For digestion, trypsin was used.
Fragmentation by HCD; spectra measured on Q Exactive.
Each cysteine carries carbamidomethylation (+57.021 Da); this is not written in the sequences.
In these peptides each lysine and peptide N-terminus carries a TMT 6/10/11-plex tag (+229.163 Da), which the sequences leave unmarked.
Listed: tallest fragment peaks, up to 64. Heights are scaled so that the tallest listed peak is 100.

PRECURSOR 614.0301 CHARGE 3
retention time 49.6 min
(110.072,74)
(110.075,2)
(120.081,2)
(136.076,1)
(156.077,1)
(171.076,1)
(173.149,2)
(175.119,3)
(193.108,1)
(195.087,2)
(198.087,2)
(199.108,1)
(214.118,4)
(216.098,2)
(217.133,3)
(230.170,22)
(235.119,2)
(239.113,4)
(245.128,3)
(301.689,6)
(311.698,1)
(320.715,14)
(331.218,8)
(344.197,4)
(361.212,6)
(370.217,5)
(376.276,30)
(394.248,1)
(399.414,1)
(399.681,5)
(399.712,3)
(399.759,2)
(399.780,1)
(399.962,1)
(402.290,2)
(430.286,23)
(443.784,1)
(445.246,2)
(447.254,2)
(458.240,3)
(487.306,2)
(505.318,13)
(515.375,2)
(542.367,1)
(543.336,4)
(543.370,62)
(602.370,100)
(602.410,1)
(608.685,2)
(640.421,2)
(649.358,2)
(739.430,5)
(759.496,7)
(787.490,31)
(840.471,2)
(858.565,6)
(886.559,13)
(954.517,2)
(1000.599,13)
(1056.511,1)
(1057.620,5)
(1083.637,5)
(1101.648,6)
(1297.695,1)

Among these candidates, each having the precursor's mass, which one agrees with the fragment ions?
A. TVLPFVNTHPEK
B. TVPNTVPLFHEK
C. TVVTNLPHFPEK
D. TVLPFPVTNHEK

(A)
Ion matches (b and y): 17 for A, 4 for B, 6 for C and 9 for D.

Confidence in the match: firm
Peak assignments: Imm-H 110.072; Imm-F 120.081; internal NT-H2O 198.087; internal VN 214.118; internal NT 216.098; internal PF-CO 217.133; intact tag 230.170; internal HP 235.119; internal TH 239.113; internal PF 245.128; y3^2 301.689; b1 331.218; internal PFV 344.197; y4-H2O^2 361.212; y4^2 370.217; y1 376.276; a2 402.290; b2 430.286; internal PFVN 458.240; y2-H2O 487.306; y2 505.318; a3 515.375; b3 543.370; y3 602.370; b4 640.421; y9^2 649.358; y4 739.430; a5 759.496; b5 787.490; y5 840.471; a6 858.565; b6 886.559; y6 954.517; b7 1000.599; b8-H2O 1083.637; b8 1101.648